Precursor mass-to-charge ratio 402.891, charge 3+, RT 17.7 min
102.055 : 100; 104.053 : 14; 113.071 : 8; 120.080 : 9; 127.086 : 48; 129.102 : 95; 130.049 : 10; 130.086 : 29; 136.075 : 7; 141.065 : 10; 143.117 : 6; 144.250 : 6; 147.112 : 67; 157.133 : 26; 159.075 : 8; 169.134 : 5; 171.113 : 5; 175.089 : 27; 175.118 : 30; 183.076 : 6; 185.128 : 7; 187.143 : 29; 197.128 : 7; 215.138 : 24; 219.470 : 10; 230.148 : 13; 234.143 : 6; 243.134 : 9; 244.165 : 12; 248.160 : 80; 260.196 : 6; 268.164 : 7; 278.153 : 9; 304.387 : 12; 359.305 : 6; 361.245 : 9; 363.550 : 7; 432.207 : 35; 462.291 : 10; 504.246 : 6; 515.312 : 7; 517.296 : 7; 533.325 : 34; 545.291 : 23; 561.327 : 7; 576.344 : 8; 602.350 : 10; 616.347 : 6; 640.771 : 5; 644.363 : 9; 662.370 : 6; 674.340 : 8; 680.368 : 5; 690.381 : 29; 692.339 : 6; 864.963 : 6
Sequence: KSSELEATITK
Match confidence: high, 99%
Mods: none
Formula: C51H91N13O20
Explained intensity: 53%
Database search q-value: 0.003
Protein: ABC transporter domain-containing protein (PCOR1329_LOCUS63068, A0ABN9W167)
Location: 821-831
Neutral mass: 1205.651 Da
Specificity: one end was not made by the enzyme
Ion assignments: E immonium at 102.055; y1-H2O at 129.102; y2 at 248.160; y1 at 147.112; b4 at 432.207; y5 at 533.325; y1-NH3 at 130.086; b5 at 545.291; y2-H2O at 230.148; y4 at 462.291; y3 at 361.245; y6-H2O at 644.363; b6 at 674.340; y5-H2O at 515.312; a5 at 517.296; y6 at 662.370

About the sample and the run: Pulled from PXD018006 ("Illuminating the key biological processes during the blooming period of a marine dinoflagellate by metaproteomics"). Source species: Prorocentrum donghaiense. Proteins were digested with trypsin. The spectra come from Q Exactive HF, and fragmentation was by HCD.